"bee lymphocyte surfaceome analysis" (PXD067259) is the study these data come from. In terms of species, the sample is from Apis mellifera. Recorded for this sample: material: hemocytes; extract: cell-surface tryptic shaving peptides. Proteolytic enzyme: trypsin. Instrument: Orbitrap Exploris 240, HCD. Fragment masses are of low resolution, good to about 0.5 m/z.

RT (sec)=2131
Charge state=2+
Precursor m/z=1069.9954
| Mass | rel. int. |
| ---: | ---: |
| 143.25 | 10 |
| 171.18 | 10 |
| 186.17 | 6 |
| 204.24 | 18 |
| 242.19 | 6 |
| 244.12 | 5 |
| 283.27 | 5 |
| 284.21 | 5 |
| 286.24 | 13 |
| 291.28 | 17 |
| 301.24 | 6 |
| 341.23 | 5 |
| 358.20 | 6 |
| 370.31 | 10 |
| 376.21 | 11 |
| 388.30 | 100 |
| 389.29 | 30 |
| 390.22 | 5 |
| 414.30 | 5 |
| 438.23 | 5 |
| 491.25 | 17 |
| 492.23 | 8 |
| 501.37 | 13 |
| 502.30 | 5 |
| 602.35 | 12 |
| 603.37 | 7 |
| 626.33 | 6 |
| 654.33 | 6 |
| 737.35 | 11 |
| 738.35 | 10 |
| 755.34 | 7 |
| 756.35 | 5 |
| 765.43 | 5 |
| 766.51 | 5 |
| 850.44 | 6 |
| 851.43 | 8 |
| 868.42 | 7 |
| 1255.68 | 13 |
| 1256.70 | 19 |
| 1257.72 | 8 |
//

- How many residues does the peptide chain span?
  Length: 20 residues.

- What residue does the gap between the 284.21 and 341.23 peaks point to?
  Spacing 57.02 -> glycine (G), residue mass 57.02.

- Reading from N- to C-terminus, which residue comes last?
  K, lysine.

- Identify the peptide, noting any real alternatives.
  1) GILGDANNEPYDDYTLPSGK [99%]

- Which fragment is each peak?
  143.25 (a2), 171.18 (b2), 186.17 (y2-H2O), 204.24 (y2), 284.21 (b3), 291.28 (y3), 341.23 (b4), 370.31 (y4-H2O), 388.30 (y4), 389.29 (y4 isotope), 438.23 (b5-H2O), 501.37 (y5), 502.30 (y5 isotope), 602.35 (y6), 737.35 (b8-H2O), 755.34 (b8), 765.43 (y7), 1255.68 (y11)

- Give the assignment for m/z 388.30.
  It is y4 at m/z 388.30: the last 4 residues (PSGK), charge 1+.

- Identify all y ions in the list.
  y2, y3, y4, y5, y6, y7 and y11.

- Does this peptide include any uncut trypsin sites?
  None.

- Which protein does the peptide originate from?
  Apolipophorins (LOC408961, A0A7M7SQ18), residues 2937 to 2956.